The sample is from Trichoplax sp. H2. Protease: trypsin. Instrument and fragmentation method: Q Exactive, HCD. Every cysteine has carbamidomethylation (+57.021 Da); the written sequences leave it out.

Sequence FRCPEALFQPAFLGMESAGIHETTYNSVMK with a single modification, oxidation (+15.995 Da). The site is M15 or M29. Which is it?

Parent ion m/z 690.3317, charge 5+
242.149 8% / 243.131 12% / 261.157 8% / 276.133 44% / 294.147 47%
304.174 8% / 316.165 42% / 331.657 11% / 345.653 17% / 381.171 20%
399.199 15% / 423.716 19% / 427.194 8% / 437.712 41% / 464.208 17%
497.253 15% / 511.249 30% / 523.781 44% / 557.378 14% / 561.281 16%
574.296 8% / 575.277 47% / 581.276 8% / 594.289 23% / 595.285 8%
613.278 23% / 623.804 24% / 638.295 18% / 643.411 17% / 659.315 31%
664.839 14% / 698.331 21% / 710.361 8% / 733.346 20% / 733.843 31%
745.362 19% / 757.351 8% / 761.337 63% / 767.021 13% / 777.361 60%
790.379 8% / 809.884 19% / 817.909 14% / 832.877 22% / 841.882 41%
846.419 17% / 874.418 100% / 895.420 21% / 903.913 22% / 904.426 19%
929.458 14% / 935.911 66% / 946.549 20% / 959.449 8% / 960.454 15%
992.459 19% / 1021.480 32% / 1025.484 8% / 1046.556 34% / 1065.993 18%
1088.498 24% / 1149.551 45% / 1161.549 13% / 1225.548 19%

The evidence from y2 at 294.147, y14^2 at 777.361 and y15^2 at 841.882 fits M29 and not M15. M29 carries the modification: FRCPEALFQPAFLGMESAGIHETTYNSVM(ox)K.

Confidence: very high, 99%
Peak assignments:
y2	294.147
y5	594.289
y6	757.351
y8	959.449
y9	1088.498
y10	1225.548
y10^2	613.278
y12^2	698.331
y13^2	733.843
y14^2	777.361
y15^2	841.882
y17^2	935.911
y18^2	992.459
y19^2	1065.993
y21^3	767.021
b2	304.174
b3	464.208
b5^2	345.653
b6	761.337
b6^2	381.171
b7	874.418
b7^2	437.712
b8	1021.480
b8^2	511.249
b9	1149.551
b9^2	575.277
b10^2	623.804
b11^2	659.315
b14^2	817.909
y10-64	1161.549
y10-64^2	581.276
y14-64^2	745.362
y15-64^2	809.884
y15-18^2	832.877
y17-64^2	903.913
y18-64^2	960.454
a6	733.346
int. AGI	242.149
int. LF	261.157
int. FQ	276.133
int. PAF	316.165